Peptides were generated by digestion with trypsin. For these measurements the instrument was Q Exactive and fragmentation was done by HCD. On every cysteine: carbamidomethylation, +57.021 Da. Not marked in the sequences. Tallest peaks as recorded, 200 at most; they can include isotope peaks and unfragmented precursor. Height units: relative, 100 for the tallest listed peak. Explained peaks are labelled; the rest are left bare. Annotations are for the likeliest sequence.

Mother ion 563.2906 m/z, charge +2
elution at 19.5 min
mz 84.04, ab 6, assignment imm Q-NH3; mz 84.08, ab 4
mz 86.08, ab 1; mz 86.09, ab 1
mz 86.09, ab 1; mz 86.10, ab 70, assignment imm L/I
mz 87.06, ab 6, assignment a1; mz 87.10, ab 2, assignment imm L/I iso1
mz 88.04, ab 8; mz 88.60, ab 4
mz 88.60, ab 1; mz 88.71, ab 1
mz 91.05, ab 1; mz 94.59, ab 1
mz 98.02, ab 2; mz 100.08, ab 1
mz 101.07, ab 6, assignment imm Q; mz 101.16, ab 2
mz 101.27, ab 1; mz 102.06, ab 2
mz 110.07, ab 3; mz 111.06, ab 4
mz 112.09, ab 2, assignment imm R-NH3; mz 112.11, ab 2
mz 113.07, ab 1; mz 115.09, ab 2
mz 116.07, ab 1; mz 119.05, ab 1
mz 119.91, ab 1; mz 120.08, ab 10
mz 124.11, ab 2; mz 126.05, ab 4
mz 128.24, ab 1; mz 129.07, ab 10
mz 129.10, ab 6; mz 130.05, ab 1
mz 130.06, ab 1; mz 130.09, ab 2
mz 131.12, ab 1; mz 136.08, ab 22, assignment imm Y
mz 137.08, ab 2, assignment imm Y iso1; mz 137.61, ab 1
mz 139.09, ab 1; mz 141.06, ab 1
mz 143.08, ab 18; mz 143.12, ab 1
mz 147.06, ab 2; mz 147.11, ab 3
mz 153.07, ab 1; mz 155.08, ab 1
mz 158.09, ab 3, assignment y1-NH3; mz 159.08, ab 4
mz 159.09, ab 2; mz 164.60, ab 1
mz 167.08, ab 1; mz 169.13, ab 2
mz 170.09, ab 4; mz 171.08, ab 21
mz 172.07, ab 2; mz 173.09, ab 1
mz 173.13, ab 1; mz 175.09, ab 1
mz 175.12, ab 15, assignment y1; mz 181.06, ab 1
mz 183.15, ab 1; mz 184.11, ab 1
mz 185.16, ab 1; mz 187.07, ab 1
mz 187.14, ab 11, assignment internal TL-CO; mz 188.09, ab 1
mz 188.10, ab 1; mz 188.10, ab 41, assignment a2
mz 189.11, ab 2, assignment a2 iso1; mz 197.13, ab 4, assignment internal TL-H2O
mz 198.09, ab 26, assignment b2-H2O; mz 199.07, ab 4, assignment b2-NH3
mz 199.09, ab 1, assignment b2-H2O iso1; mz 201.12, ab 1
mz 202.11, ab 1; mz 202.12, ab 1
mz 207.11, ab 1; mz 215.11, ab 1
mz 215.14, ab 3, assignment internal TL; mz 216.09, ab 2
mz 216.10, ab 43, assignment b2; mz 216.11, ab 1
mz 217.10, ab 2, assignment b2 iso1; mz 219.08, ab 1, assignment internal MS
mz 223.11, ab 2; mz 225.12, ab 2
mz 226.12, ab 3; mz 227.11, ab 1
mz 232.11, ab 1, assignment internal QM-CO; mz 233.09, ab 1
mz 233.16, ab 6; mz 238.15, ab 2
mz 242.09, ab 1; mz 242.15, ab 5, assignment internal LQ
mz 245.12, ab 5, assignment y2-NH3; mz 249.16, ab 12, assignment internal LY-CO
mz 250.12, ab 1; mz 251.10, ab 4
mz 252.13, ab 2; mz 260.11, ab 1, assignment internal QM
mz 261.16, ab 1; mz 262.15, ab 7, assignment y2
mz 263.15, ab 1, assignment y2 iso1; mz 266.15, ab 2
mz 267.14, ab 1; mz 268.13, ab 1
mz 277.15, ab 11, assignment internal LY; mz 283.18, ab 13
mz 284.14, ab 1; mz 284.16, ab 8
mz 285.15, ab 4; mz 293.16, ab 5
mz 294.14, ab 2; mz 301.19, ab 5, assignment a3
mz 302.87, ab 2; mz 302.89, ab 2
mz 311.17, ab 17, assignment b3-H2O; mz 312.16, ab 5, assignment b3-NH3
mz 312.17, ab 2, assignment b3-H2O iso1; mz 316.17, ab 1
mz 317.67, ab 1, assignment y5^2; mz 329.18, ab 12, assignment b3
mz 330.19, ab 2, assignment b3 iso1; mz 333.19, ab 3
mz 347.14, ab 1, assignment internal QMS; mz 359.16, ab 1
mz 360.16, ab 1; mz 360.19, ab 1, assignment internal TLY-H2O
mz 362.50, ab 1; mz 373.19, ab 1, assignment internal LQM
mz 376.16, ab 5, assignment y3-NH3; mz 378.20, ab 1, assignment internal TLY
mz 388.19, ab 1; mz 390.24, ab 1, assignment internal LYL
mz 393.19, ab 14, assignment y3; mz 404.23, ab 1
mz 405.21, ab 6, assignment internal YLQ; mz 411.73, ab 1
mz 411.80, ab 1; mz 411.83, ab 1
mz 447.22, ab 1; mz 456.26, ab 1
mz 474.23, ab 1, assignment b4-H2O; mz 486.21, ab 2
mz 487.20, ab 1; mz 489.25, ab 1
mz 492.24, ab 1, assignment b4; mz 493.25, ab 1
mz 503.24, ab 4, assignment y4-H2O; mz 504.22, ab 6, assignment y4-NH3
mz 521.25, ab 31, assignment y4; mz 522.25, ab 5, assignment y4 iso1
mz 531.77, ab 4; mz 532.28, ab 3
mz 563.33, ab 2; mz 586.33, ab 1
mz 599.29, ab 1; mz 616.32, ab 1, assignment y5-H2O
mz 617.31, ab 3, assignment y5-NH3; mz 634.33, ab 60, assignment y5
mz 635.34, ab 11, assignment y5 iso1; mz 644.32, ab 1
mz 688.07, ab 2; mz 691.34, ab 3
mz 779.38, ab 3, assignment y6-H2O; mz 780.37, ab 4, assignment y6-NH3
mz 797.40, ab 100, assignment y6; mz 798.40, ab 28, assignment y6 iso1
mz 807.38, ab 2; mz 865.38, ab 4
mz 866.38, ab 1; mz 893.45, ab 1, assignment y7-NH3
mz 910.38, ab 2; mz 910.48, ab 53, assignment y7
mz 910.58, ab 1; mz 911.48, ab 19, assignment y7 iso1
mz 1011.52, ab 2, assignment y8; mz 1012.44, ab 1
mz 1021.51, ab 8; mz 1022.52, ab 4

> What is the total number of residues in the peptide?
Its length is 9 residues.

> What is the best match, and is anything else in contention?
NTLYLQMSR
Probability: 0.99

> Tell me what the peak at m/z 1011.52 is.
The peak at m/z 1011.52 is assigned to y8, which represents the last 8 residues (TLYLQMSR), charge 1+.

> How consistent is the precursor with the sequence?
We calculate m/z 563.2897, so the error is +1.6 ppm.

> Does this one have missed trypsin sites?
Missed sites: 0.